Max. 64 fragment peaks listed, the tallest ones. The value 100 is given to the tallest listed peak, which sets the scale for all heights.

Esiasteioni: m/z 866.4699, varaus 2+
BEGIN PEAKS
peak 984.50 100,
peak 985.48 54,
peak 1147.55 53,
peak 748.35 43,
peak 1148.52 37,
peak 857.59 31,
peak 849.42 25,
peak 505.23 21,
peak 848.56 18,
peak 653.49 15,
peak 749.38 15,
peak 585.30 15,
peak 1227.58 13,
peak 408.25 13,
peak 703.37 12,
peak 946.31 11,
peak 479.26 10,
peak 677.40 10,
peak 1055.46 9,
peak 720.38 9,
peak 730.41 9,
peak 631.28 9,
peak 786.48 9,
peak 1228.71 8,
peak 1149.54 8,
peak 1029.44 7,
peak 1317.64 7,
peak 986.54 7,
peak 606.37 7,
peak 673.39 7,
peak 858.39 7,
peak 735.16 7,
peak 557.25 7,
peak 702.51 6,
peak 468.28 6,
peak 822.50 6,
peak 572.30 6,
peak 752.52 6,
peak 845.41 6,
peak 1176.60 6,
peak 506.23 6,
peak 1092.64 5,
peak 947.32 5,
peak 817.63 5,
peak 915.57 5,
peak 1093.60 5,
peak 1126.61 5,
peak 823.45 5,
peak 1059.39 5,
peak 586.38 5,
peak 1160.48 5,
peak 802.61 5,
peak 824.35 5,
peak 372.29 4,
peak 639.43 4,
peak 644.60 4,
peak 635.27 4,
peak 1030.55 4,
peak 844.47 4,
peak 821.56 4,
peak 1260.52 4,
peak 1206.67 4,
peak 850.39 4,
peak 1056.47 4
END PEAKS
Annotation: 408.25 y3 +FNK, 505.23 y4 +P, 606.37 y5 +T, 677.40 y6 +A, 984.50 y9 +PPI, 1147.55 y10 +Y, 631.28 y11^2+ +I, 1317.64 y12 +G, 703.37 y13^2+ +S, 752.52 y14^2+ +V, 585.30 b6, 748.35 b7 +Y, 845.41 b8 +P, 1055.46 b10 +PI, 1126.61 b11 +A, 1227.58 b12 +T, 730.41 b7-H2O, 557.25 a6, 720.38 a7, 857.59 precursor-H2O^2+, 506.23 y4 isotope, 586.38 b6 isotope, 749.38 b7 isotope, 985.48 y9 isotope, 1056.47 b10 isotope, 1148.52 y10 isotope, 1228.71 b12 isotope
Peptide call: LDVSGIYPPIATPFNK
Confidence: 99%
Modifications: none; Monoisotopic mass: 1730.9243 Da; Protein: Dihydrodipicolinate synthase-like, mitochondrial (CGI_10003698, K1QTQ6); Residues whose order the peaks leave open: L1-D2, P9-I10, F14-K16

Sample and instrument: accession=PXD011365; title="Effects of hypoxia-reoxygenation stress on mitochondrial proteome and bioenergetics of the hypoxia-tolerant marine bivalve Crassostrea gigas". The sample was taken from Magallana gigas. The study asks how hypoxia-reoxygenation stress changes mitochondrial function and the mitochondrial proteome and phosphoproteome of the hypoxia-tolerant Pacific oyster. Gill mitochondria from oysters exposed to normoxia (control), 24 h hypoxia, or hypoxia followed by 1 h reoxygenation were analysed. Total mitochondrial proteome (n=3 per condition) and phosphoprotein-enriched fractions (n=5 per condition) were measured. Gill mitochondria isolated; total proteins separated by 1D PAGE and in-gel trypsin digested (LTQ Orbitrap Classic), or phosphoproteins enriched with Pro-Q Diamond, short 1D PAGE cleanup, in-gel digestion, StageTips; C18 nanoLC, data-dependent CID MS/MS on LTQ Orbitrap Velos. The sample: material: gill mitochondria; extract: phosphoprotein-enriched mitochondrial proteins. The proteins had been digested by trypsin. Peptide fragmentation: CID. The fragment scans are low resolution (about ±0.5 m/z).